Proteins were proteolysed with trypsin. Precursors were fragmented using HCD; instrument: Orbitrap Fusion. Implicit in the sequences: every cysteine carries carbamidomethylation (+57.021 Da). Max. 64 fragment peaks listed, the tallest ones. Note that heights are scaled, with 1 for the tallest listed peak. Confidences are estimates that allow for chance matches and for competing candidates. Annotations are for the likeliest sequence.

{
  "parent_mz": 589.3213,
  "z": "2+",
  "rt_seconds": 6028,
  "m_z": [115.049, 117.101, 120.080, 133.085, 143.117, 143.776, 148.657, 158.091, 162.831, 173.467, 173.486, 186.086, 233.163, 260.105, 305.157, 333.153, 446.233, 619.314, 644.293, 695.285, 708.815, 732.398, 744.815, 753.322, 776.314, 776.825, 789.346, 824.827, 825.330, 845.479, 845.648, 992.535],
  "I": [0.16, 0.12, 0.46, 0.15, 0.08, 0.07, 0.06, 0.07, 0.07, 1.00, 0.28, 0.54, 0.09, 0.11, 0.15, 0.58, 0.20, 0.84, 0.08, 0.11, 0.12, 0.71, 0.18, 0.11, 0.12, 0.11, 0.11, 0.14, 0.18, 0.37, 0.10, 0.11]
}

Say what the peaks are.
y5 = 619.314, y6 = 732.398, y7 = 845.479, b1 = 115.049, b2 = 186.086, b3 = 333.153, b4 = 446.233, a2 = 158.091, a3 = 305.157, imm F = 120.080

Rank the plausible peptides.
  [Carbamyl]-AAFILPEFAR - 85%

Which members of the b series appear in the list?
b1, b2, b3 and b4.

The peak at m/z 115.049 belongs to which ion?
At m/z 115.049 the ion is b1, which denotes the first residue (A), charge 1+.

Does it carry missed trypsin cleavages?
None.